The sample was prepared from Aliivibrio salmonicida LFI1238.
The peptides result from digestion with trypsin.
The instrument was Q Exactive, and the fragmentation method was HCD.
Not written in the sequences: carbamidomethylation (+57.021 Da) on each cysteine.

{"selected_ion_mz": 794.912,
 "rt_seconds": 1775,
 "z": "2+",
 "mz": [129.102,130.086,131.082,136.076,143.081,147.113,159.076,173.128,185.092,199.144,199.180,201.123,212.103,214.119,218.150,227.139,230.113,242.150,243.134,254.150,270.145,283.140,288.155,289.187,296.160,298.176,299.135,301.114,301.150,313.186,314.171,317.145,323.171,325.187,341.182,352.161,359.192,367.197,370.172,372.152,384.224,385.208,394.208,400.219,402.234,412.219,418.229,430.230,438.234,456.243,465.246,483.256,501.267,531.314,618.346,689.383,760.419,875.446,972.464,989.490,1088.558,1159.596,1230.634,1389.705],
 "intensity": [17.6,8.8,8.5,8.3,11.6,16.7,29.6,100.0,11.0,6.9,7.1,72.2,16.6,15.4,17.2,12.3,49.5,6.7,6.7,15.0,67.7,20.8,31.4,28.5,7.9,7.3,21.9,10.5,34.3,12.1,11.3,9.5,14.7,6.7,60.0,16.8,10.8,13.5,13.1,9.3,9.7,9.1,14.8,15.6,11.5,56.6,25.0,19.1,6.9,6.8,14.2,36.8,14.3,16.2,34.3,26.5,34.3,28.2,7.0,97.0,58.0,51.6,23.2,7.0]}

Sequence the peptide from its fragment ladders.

The precursor sits at m/z 794.912 with charge 2+, so the neutral mass is 1587.809 Da.

y series (read from the C-terminus; start 19.018, water plus a proton):
y1 147.113: +128.095 = K
y2 218.150: +71.037 = A
y3 289.187: +71.037 = A
y4 418.229: +129.042 = E
y5 531.314: +113.085 = L/I
y6 618.346: +87.032 = S
y7 689.383: +71.037 = A
y8 760.419: +71.036 = A
y9 875.446: +115.027 = D
y10 989.490: +114.044 = N
y11 1088.558: +99.068 = V
y12 1159.596: +71.038 = A
y13 1230.634: +71.038 = A
Gap between the last y ion and the whole peptide (MH+): 358.18 = a gap (residues unknown)

b ladder as read from the N-terminus, with a proton (1.007) as the base:
b2 201.123: +200.116 = possibly L/I + S, or T + V
b3 288.155: +87.032 = S
b4 359.192: +71.037 = A
b5 430.230: +71.038 = A
b6 501.267: +71.037 = A

Reading, N- to C-terminus: (200.116 Da)SAAAVNDAASLEAAK (unresolved stretches are given as masses). Leu and Ile weigh the same, so both are written L.

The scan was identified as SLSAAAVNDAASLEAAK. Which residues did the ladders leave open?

200.116: SL, 200.116 by calculation
Total: 1587.810 Da calculated, 1587.809 Da from the precursor.

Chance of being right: 0.99
Peak annotations: 147.113: y1 | 218.150: y2 | 289.187: y3 | 418.229: y4 | 531.314: y5 | 618.346: y6 | 689.383: y7 | 760.419: y8 | 875.446: y9 | 989.490: y10 | 1088.558: y11 | 1159.596: y12 | 1230.634: y13 | 201.123: b2 | 288.155: b3 | 359.192: b4 | 430.230: b5 | 501.267: b6 | 129.102: y1-H2O | 130.086: y1-NH3 | 400.219: y4-H2O | 972.464: y10-NH3 | 270.145: b3-H2O | 341.182: b4-H2O | 412.219: b5-H2O | 483.256: b6-H2O | 173.128: a2 | 402.234: a5 | 131.082: internal SA-CO | 143.081: internal AA | 159.076: internal SA | 212.103: internal SAA-H2O | 214.119: internal VN | 230.113: internal SAA | 242.150: internal AAV | 243.134: internal LE | 296.160: internal LEA-H2O | 301.114: internal NDA | 301.150: internal SAAA | 313.186: internal AAAV | 314.171: internal LEA | 372.152: internal NDAA | 385.208: internal LEAA